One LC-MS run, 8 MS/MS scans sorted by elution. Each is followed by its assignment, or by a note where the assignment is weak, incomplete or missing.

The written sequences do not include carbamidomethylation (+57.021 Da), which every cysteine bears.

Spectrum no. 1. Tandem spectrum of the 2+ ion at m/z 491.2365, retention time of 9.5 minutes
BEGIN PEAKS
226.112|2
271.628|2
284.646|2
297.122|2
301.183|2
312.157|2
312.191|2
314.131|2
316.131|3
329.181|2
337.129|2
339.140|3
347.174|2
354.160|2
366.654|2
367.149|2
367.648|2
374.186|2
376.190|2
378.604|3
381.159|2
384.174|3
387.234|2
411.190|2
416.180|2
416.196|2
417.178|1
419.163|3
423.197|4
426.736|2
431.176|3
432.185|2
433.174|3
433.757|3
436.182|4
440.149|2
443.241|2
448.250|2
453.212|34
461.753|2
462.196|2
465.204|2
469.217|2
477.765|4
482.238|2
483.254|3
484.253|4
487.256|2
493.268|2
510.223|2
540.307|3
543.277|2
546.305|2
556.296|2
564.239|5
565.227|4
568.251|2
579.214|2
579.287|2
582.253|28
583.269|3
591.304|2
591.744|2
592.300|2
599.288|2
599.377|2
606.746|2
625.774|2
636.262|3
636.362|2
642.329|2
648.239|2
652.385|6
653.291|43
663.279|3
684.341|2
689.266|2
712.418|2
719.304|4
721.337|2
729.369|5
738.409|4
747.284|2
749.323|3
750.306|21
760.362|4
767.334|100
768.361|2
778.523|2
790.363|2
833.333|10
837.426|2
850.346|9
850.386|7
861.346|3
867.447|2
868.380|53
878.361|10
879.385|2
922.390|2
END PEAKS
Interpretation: LTNAEYDR
Confidence: fairly confident
Bond coverage: 5 of 7
Neutral mass: 980.458 Da
Fragment matches: 767.334 -> y6, 868.380 -> y7, 653.291 -> y5, 453.212 -> y3, 582.253 -> y4, 750.306 -> y6-NH3, 564.239 -> y4-H2O, 565.227 -> y4-NH3, 436.182 -> y3-NH3, 384.174 -> y6^2+, 636.262 -> y5-NH3, 749.323 -> y6-H2O, 312.157 -> b3-NH3, 329.181 -> b3, 416.180 -> int. TNAE, 301.183 -> a3, 482.238 -> parent-H2O^2+

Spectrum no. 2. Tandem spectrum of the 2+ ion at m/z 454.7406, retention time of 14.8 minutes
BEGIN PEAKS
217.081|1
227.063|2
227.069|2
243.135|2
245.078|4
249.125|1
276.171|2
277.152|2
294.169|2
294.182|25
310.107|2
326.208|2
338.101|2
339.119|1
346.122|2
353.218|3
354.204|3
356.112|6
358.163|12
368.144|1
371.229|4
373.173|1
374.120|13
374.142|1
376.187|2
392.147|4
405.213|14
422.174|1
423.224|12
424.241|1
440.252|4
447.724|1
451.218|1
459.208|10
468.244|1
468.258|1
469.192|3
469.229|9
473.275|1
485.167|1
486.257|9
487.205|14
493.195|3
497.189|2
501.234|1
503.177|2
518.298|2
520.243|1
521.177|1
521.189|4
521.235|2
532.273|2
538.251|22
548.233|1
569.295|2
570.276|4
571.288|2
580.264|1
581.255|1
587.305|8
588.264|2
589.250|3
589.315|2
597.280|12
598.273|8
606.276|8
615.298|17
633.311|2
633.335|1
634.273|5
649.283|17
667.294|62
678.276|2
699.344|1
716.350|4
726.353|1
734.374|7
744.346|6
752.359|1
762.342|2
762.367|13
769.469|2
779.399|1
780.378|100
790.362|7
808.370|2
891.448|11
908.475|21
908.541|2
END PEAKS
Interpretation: KLEDEFK
Confidence: fairly confident
Other candidates: KIEDEFK (doubtful)
These differ only by I and L, which have the same mass.
Bond coverage: 6 of 6
Neutral mass: 907.467 Da
Fragment matches (best match): 780.378 -> y6, 667.294 -> y5, 294.182 -> y2, 538.251 -> y4, 908.475 -> parent, 649.283 -> y5-H2O, 615.298 -> b5, 487.205 -> int. LEDE, 405.213 -> y3-H2O, 374.120 -> int. EDE, 762.367 -> b6, 423.224 -> y3, 358.163 -> int. LED, 469.229 -> b4-NH3, 486.257 -> b4, 598.273 -> b5-NH3, 587.305 -> a5, 734.374 -> a6, 356.112 -> int. EDE-H2O, 371.229 -> b3, 245.078 -> int. ED, 392.147 -> int. DEF, 521.189 -> int. EDEF, 353.218 -> b3-H2O, 354.204 -> b3-NH3, 243.135 -> int. LE, 276.171 -> y2-H2O, 277.152 -> y2-NH3, 227.069 -> int. ED-H2O, 520.243 -> y4-H2O, 217.081 -> int. ED-CO, 373.173 -> b6-NH3^2+, 468.244 -> b4-H2O

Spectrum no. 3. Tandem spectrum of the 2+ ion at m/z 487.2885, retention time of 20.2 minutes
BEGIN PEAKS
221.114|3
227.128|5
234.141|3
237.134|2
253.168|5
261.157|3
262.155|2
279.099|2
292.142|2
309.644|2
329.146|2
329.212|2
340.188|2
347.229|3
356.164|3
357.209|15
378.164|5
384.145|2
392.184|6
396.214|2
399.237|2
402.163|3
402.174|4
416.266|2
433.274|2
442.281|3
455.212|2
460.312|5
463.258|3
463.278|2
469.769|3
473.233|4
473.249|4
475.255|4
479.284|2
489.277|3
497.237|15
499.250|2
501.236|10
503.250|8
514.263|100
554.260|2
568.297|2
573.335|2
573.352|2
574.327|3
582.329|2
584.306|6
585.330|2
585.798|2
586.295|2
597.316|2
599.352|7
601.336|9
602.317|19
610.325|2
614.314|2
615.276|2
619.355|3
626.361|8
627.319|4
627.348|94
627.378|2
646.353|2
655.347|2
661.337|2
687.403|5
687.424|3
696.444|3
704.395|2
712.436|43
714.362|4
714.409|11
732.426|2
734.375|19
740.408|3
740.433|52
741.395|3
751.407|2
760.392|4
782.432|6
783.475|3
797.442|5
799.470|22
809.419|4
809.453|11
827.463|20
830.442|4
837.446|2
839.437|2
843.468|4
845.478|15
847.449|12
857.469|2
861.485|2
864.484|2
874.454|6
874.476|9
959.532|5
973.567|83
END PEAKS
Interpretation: LREDILSK
Confidence: leaning
Neutral mass: 972.562 Da
Fragment matches: 514.263 -> b4, 627.348 -> b5, 973.567 -> parent, 740.433 -> b6, 712.436 -> a6, 799.470 -> a7, 827.463 -> b7, 497.237 -> b4-NH3, 809.453 -> b7-H2O, 599.352 -> a5, 460.312 -> y4, 253.168 -> b2-NH3, 843.468 -> y7-NH3, 347.229 -> y3, 234.141 -> y2, 399.237 -> b3, 610.325 -> b5-NH3, 704.395 -> y6

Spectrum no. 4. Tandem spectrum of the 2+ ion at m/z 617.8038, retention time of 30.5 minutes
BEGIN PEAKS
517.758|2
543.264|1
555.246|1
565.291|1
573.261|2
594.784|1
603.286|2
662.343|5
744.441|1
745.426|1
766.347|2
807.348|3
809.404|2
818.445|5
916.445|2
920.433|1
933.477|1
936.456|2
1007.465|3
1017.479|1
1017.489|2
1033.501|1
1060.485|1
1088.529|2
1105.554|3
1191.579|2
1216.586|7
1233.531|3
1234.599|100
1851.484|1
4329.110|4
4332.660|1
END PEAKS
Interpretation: EATDRPWGFR
Confidence: confident
Bond coverage: 7 of 9
Neutral mass: 1233.593 Da
Fragment matches: 1234.599 -> parent, 818.445 -> y6, 662.343 -> y5, 1105.554 -> y9, 1017.489 -> y8-NH3, 916.445 -> y7-NH3, 573.261 -> b5, 517.758 -> y8^2+, 1088.529 -> y9-NH3, 555.246 -> b5-H2O, 565.291 -> y4, 1060.485 -> b9, 933.477 -> y7

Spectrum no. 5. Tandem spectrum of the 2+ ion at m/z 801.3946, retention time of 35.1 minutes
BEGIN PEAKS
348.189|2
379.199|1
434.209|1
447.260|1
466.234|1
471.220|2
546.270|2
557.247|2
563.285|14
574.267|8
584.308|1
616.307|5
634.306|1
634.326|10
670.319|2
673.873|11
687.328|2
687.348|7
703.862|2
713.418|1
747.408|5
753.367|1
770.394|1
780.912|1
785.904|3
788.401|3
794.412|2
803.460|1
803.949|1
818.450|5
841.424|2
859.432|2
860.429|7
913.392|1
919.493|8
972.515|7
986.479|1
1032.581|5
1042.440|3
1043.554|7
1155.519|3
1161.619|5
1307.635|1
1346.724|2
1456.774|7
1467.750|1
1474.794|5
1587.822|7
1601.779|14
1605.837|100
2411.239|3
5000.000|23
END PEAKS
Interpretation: TVFVLECHPTNER
Confidence: fairly confident
Bond coverage: 6 of 12
Neutral mass: 1600.775 Da
Fragment matches: 1601.779 -> parent, 616.307 -> y5, 1042.440 -> y8, 1155.519 -> y9, 348.189 -> b3, 986.479 -> b8, 913.392 -> y7, 447.260 -> b4, 753.367 -> y6

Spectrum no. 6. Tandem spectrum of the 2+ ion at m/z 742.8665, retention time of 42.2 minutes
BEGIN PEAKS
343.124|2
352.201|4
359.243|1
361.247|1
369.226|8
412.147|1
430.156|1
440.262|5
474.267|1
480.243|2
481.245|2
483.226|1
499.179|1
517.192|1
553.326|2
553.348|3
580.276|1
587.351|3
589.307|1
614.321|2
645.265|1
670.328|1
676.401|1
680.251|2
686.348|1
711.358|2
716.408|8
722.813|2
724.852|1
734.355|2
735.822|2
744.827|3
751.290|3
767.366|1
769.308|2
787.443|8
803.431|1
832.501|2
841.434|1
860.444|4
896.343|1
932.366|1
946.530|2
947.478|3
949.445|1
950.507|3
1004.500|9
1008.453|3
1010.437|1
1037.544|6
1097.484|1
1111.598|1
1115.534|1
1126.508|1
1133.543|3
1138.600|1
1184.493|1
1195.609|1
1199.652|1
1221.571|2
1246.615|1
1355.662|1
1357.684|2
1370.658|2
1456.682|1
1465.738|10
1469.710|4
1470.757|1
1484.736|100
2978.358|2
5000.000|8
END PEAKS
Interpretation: SSIYSSGTDEILGR
Confidence: leaning
Neutral mass: 1483.718 Da
Fragment matches: 860.444 -> y8, 587.351 -> y5, 947.478 -> y9, 734.355 -> parent-NH3^2+, 803.431 -> y7

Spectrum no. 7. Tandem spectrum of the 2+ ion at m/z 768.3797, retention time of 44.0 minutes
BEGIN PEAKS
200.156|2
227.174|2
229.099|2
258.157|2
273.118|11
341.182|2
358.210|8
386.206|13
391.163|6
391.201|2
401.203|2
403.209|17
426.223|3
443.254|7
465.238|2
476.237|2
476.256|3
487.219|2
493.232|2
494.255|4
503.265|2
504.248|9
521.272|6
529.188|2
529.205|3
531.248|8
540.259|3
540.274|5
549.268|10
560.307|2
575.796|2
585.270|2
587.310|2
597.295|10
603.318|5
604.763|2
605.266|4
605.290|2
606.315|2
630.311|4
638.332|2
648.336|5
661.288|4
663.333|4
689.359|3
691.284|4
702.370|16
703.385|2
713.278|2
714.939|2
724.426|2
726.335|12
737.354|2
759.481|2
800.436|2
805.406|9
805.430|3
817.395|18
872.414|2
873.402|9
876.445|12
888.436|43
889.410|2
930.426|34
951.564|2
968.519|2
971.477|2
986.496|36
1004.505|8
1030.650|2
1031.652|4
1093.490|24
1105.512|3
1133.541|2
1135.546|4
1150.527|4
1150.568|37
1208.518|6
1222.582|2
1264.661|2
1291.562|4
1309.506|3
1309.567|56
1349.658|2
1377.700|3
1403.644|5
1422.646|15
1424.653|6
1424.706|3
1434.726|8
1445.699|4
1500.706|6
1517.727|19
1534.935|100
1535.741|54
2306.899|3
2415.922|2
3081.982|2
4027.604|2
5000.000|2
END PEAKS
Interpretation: ILTDYGFEGHPMR
Confidence: fairly confident
Bond coverage: 10 of 12
Neutral mass: 1534.745 Da
Fragment matches: 1309.567 -> y11, 1535.741 -> parent, 930.426 -> y8, 1093.490 -> y9, 403.209 -> y3, 1422.646 -> y12, 726.335 -> y6, 597.295 -> y5, 873.402 -> y7, 443.254 -> b4, 1208.518 -> y10, 391.163 -> int. GFEG, 540.274 -> y4, 1291.562 -> y11-H2O, 663.333 -> b6, 604.763 -> y10^2+, 1133.541 -> b10, 227.174 -> b2, 606.315 -> b5, 493.232 -> int. LTDY

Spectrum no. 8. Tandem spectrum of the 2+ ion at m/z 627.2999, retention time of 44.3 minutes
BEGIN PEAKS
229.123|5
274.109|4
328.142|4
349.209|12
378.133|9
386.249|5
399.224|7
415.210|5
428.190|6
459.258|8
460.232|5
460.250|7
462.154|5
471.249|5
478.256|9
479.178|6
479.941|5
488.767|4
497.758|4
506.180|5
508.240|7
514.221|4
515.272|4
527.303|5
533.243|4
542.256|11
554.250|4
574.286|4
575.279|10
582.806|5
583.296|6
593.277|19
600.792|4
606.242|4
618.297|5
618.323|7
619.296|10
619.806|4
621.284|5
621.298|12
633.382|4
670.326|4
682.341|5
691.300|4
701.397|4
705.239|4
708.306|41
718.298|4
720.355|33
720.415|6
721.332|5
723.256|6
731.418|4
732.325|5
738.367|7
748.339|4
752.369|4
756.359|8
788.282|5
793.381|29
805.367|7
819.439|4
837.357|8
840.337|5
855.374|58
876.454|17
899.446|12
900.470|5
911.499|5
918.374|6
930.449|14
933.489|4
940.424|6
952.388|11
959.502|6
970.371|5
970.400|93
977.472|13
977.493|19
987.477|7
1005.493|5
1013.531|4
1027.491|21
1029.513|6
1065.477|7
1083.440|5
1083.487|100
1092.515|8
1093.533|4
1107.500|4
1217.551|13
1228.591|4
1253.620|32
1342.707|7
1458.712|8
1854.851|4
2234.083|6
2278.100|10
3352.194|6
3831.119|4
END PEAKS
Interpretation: AVLDFDDETTK
Confidence: confident
Bond coverage: 8 of 10
Neutral mass: 1252.585 Da
Fragment matches: 1083.487 -> y9, 970.400 -> y8, 855.374 -> y7, 708.306 -> y6, 593.277 -> y5, 349.209 -> y3, 542.256 -> y9^2+, 952.388 -> y8-H2O, 378.133 -> int. DFD, 478.256 -> y4, 837.357 -> y7-H2O, 1065.477 -> y9-H2O, 399.224 -> b4, 428.190 -> y7^2+, 618.297 -> parent-H2O^2+, 533.243 -> y9-H2O^2+, 1107.500 -> b10

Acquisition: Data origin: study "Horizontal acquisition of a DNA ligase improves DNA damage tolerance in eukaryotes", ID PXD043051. Source organism: Adineta vaga. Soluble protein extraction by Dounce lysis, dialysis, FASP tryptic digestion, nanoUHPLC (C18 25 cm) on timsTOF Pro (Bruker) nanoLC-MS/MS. Sample details: material: whole animal soluble protein extract. The digestion used trypsin. Acquisition was done on timsTOF Pro.